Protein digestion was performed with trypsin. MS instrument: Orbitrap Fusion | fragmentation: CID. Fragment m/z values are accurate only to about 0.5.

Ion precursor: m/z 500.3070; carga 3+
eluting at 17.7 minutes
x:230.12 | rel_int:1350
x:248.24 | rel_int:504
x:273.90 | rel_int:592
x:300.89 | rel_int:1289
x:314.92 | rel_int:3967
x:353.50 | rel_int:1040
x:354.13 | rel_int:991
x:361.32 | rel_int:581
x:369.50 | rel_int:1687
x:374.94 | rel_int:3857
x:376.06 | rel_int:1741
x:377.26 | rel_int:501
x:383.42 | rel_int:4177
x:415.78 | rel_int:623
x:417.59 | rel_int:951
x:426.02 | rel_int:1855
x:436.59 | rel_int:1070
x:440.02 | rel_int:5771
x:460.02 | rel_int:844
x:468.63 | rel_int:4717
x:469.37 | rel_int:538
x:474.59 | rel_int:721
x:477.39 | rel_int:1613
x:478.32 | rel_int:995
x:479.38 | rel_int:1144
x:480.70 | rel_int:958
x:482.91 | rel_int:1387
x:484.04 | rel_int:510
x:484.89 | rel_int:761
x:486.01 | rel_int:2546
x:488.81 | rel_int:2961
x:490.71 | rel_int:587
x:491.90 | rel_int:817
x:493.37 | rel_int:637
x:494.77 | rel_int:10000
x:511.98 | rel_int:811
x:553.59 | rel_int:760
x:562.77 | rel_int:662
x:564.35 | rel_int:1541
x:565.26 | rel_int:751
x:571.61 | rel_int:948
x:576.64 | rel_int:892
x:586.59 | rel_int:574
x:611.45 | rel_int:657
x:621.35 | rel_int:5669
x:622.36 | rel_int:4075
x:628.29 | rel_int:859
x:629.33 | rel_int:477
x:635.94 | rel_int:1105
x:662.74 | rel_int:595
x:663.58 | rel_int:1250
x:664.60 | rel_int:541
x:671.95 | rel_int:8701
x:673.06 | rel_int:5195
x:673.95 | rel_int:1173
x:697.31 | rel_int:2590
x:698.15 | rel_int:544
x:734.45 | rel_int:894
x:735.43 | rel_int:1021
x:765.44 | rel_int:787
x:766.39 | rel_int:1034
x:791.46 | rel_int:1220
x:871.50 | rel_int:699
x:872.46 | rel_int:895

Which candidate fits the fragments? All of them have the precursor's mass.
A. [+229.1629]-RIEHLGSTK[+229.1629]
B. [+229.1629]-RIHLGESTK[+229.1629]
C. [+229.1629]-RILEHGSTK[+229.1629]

Choice A, [+229.1629]-RIEHLGSTK[+229.1629].

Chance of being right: 0.99
Peak annotations: b5++ = 440.02 | y4 = 621.35 | b6++ = 468.63 | b4++ = 383.42 | b3++ = 314.92 | y2 = 477.39 | y3 = 564.35 | y6++ = 436.59 | y5 = 734.45 | b3 = 628.29 | b7++ = 511.98 | b4 = 765.44 | y3 13C = 565.26 | y6 = 871.50 | b3-NH3 = 611.45